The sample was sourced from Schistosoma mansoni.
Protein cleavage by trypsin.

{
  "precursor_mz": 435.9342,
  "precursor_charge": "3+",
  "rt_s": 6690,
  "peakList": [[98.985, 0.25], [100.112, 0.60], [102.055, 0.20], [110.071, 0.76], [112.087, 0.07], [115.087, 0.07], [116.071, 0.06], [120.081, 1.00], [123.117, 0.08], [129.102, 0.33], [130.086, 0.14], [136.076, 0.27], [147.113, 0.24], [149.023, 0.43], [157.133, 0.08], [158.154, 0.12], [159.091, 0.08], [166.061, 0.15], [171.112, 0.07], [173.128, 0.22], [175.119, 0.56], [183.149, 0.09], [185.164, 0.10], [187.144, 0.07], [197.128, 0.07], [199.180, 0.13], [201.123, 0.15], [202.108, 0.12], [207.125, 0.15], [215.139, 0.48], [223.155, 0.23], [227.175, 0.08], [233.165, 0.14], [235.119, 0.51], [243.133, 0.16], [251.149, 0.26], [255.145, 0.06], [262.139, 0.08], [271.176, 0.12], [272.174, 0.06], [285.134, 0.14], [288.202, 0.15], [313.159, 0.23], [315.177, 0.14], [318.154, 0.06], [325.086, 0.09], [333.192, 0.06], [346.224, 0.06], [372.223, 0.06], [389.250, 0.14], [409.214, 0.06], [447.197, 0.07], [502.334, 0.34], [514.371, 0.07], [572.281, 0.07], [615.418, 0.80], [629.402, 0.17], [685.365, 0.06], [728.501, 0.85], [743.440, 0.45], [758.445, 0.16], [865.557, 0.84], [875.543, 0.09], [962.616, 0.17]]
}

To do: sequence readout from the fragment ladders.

Neutral precursor mass: 1304.781 Da, from m/z 435.9342 at charge 3+.

The y series is read from the C-terminus and starts from water plus a proton (19.018):
y1 175.119: +156.101 = R
y2 288.202: +113.083 = L/I
y3 389.250: +101.048 = T
y4 502.334: +113.084 = L/I
y5 615.418: +113.084 = L/I
y6 728.501: +113.083 = L/I
y7 865.557: +137.056 = H
y8 962.616: +97.059 = P
The gap from the last y ion to the whole peptide (MH+) is 343.17, which corresponds to residues not identified by this step

Combined: [gap 343.17]PHLLLTLR. These steps give only the mass of each gap. Read L as L or I.

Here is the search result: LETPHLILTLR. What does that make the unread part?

LET accounts for the 343.17 gap (calc. 343.174).
Peptide mass: 1304.782 Da (calculated).

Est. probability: 99%
Ions assigned:
m/z 175.119: y(1)
m/z 288.202: y(2)
m/z 389.250: y(3)
m/z 502.334: y(4)
m/z 615.418: y(5)
m/z 728.501: y(6)
m/z 865.557: y(7)
m/z 962.616: y(8)
m/z 243.133: b(2)
m/z 271.176: y(2)-NH3
m/z 372.223: y(3)-NH3
m/z 215.139: a(2)
m/z 102.055: immonium E
m/z 110.071: immonium H
m/z 112.087: immonium R-NH3